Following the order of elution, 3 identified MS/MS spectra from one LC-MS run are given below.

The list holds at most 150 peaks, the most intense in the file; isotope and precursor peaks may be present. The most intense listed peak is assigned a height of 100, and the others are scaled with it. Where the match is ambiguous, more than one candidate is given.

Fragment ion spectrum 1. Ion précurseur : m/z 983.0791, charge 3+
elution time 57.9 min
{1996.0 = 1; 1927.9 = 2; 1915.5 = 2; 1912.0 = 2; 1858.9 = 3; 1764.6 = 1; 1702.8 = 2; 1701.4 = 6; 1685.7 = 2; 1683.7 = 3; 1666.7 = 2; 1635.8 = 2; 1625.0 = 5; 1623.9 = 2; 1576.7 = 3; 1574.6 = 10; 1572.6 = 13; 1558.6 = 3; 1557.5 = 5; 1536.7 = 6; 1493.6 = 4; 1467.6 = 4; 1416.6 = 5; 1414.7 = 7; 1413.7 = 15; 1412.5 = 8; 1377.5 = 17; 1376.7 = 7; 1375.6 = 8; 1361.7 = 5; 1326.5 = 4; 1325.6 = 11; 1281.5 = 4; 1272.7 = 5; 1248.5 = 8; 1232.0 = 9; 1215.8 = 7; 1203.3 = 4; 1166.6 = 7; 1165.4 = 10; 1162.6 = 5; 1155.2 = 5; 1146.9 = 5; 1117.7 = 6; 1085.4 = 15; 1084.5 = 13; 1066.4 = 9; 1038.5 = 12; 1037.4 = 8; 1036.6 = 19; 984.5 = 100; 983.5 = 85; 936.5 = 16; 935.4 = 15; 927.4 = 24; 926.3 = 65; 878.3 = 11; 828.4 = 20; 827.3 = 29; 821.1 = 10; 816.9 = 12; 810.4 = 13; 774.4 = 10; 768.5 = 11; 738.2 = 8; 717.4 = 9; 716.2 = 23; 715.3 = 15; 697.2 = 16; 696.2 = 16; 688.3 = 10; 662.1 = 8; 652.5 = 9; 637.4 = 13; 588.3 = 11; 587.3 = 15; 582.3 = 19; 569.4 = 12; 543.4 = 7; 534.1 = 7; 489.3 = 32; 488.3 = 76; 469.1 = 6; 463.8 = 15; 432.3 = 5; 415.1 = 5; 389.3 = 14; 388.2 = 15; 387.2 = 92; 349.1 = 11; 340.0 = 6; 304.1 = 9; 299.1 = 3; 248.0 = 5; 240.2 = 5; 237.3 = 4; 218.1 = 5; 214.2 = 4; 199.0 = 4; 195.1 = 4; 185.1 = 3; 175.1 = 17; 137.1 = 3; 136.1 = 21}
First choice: HGQC(cam)VNMVGTYQC(cam)SC(cam)ETGYQVTPDR (0.99)
Precursor error: +0.0 ppm; Residues whose order the peaks leave open: H1-G2, Q3-V5, G9-T10, Y11-Q12, P23-D24
Assigned peaks:
387.2 → y_3+
488.3 → y_4+
926.3 → b_8+
489.3 → y_4+ M+1
827.3 → b_7+
927.4 → b_8+ M+1
136.1 → Y immonium
582.3 → b_5+
1036.6 → y_9+
1377.5 → y_23++
175.1 → y_1+
696.2 → b_6+
715.3 → y_6+
587.3 → y_5+
935.4 → y_8+
388.2 → y_3+ M+1
463.8 → b_8++
1572.6 → y_13+
1084.5 → b_10+
569.4 → y_5-H2O+
878.3 → y_7+
1325.6 → y_11+
768.5 → b_13++
688.3 → b_12++
1165.4 → y_10+
1066.4 → b_10-H2O+
1412.5 → y_12+
1375.6 → b_12+
1376.7 → b_12+ M+1
1166.6 → y_10+ M+1
1326.5 → y_11+ M+1
195.1 → b_2+
1683.7 → y_14-NH3+

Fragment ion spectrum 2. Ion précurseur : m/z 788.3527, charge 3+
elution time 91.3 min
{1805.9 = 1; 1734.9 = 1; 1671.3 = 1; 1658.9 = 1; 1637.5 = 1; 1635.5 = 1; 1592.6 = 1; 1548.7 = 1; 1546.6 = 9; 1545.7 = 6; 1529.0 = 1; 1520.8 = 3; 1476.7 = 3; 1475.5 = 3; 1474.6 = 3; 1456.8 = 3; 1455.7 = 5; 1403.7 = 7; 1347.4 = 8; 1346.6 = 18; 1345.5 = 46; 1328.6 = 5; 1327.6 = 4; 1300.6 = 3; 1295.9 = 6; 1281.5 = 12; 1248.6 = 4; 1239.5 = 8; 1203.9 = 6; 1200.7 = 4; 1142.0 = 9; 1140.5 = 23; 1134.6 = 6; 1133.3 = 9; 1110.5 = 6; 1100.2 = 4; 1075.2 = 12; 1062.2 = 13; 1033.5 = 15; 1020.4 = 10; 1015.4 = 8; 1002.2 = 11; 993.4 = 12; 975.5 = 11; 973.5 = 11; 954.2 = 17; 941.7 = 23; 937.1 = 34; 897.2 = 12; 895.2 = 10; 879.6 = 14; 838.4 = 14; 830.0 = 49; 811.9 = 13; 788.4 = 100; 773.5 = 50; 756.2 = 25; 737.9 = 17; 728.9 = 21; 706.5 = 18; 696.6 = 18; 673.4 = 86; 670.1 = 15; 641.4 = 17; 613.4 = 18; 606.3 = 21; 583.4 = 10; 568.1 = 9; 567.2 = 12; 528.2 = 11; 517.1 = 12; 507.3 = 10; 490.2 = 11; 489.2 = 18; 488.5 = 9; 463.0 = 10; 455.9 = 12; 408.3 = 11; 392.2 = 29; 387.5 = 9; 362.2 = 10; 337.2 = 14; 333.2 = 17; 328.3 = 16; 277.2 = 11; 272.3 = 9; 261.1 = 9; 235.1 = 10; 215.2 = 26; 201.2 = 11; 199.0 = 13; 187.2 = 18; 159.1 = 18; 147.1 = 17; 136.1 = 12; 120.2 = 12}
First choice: VDFEDVIAEPDGTHSM(ox)DGVWK (0.99)
Precursor error: -2.6 ppm; Taxon: Danio rerio; Residues whose order the peaks leave open: V1-D2, G12-T13, S15-D17, G18-V19
Assigned peaks:
673.4 → y_12++
773.5 → y_14++
830.0 → y_15++
1345.5 → y_12+
937.1 → y_17++
215.2 → b_2+
606.3 → b_5+
728.9 → y_13-H2O++
489.2 → y_4+
187.2 → a_2+
1346.6 → y_12+ M+1
159.1 → W immonium
333.2 → y_2+
147.1 → y_1+
737.9 → y_13++
879.6 → y_16++
838.4 → y_7+
120.2 → F immonium
1075.2 → y_19++
567.2 → y_10++
975.5 → y_8+
362.2 → b_3+
488.5 → y_8++
1545.7 → y_14+
1328.6 → y_12-NH3+
1248.6 → y_11+
1327.6 → y_12-H2O+
1100.2 → b_20-H2O++
1474.6 → y_13+
1475.5 → y_13+ M+1
1658.9 → y_15+

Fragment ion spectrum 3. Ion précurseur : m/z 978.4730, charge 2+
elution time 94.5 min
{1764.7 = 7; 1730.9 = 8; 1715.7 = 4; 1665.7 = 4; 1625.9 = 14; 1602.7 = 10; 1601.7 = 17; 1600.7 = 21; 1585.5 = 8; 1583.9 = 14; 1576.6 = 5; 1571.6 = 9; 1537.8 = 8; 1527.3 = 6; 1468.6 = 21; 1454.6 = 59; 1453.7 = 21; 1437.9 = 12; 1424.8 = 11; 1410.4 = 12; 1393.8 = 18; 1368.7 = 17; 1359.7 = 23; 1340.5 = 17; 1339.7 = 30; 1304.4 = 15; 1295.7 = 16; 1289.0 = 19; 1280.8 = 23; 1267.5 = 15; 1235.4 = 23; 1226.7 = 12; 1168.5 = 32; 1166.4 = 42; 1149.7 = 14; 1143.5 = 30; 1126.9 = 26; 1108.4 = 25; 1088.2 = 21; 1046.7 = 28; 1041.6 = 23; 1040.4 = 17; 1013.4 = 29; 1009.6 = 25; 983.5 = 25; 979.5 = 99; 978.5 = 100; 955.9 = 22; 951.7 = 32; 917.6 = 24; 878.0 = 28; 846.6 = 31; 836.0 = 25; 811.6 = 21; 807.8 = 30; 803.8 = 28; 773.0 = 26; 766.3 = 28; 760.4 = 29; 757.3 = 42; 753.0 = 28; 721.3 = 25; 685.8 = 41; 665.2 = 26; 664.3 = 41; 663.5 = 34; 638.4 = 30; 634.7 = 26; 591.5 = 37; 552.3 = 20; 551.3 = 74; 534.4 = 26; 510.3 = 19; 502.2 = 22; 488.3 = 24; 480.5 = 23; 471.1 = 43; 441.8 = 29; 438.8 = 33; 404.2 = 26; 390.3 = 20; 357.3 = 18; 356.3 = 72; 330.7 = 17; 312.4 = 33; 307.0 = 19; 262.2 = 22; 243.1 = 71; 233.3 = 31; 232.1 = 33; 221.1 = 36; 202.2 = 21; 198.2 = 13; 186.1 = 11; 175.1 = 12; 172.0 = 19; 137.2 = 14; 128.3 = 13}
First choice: GNAIFNGNQGGVYIFGDGR (0.99)
Precursor error: +1.5 ppm; Residues whose order the peaks leave open: G1-N2, G7-N8, G11-Y13, G16-D17
Assigned peaks:
551.3 → y_5+
356.3 → b_4+
243.1 → b_3+
664.3 → y_6+
232.1 → y_2+
1168.5 → y_11+
1339.7 → y_13+
760.4 → a_8+
404.2 → y_4+
983.5 → y_9+
1453.7 → y_14+
1600.7 → y_15+
552.3 → y_5+ M+1
172.0 → b_2+
357.3 → b_4+ M+1
1040.4 → y_10+
1340.5 → y_13+ M+1
1601.7 → y_15+ M+1
175.1 → y_1+

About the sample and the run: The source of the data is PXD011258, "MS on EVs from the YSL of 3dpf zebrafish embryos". The sample was taken from Danio rerio. The study characterises extracellular vesicles (exosomes) in zebrafish using CD63-pHluorin as a marker. EVs from cultured zebrafish fibroblasts were profiled first. Then EVs from dissociated 3 dpf embryos expressing CD63-pHluorin in the yolk syncytial layer were enriched by GFP-trap and compared with a background pull-down from non-expressing control embryos. Sample conditions: material: extracellular vesicles. Protease used: trypsin. Data were collected with HCD fragmentation on LTQ Orbitrap. Expect fragment mass errors of up to 0.5 m/z.